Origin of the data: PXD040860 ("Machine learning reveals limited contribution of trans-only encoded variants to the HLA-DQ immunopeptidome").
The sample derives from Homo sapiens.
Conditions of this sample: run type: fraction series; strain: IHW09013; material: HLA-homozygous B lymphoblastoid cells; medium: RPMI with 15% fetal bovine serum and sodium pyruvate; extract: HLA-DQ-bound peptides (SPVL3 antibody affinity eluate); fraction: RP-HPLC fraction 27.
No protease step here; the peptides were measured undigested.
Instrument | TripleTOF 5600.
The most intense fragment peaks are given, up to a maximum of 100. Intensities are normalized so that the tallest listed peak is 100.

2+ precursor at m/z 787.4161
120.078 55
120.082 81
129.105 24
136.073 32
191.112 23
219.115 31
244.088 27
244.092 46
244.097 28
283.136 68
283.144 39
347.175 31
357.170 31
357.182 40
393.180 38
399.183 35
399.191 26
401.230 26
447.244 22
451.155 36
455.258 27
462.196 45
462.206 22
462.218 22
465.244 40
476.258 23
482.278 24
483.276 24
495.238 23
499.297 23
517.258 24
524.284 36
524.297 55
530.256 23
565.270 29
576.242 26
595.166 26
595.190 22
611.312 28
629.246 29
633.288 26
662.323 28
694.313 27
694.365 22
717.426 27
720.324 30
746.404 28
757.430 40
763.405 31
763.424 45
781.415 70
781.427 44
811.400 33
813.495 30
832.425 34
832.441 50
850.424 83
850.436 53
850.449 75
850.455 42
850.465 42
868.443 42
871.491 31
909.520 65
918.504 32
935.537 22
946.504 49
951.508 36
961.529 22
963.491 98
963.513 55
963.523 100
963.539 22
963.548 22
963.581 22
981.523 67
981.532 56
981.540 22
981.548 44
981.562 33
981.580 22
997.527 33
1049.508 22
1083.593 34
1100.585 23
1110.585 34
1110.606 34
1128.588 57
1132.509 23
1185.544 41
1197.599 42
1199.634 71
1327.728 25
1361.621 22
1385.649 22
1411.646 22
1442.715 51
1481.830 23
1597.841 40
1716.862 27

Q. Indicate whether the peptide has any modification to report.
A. The answer is no.

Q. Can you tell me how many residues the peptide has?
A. Length: 15 residues.

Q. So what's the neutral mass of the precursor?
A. Applying (m/z − 1.00728) × 2 yields 1572.818 Da.

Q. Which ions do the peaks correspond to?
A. 120.082 is imm(F), 283.136 is int. PGQ, 347.175 is int. FAQ, 357.182 is y3-H2O, 462.196 is int. FAQD, 465.244 is b5-H2O, 524.284 is int. PGQLQ, 611.312 is b6, 763.405 is b8-H2O, 781.415 is b8, 850.436 is b9-H2O, 868.443 is b9, 946.504 is y9-NH3, 963.513 is y9, 963.523 is b10-H2O, 981.540 is b10, 1110.585 is b11-H2O, 1128.588 is b11, 1199.634 is b12, 1442.715 is b14

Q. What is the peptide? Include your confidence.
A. SPGQLQGLSIFAQDL (secure, 98%)

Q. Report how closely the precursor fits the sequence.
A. The calculated m/z equals 787.4147; accordingly, the error equals +1.8 ppm.